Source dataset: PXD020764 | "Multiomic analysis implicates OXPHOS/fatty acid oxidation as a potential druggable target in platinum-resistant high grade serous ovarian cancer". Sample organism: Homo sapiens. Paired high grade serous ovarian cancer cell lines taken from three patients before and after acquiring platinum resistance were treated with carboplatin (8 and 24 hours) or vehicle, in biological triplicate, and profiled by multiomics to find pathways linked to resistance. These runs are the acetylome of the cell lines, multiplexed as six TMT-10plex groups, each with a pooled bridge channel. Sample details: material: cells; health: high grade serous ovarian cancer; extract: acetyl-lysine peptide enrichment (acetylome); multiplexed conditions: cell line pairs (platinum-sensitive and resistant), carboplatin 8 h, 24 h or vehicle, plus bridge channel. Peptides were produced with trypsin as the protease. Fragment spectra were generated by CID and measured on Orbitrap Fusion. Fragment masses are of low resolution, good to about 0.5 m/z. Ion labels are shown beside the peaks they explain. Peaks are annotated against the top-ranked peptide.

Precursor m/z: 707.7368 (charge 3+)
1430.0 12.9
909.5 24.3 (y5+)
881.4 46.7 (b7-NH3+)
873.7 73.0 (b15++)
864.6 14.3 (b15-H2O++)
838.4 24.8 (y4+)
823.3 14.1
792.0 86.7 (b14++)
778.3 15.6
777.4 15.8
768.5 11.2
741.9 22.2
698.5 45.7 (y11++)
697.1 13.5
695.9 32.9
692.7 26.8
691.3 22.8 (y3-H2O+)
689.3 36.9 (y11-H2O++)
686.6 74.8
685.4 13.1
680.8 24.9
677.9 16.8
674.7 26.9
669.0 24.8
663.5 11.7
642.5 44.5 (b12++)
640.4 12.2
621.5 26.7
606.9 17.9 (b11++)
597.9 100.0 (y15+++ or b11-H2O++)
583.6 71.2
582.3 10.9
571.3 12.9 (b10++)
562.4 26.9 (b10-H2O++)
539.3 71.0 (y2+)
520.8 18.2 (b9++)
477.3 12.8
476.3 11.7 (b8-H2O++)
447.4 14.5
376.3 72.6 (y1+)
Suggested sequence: [TMT6plex]-TQPAVATAATAAEK[Acetyl]YK[TMT6plex], probability 0.90
Modified residues: a TMT 6/10/11-plex tag on the N-terminus, acetylation on K14 and a TMT 6/10/11-plex tag on K16 | Intensity explained: 60% | Bond coverage: 7 of 15 | Source protein: Methyl-CpG-binding protein 2 (MECP2, P51608) | Residues: 436-451 | Precursor neutral mass: 2120.189 Da | Stretches of unproven order: T1-V5, A6-A9, E13-K14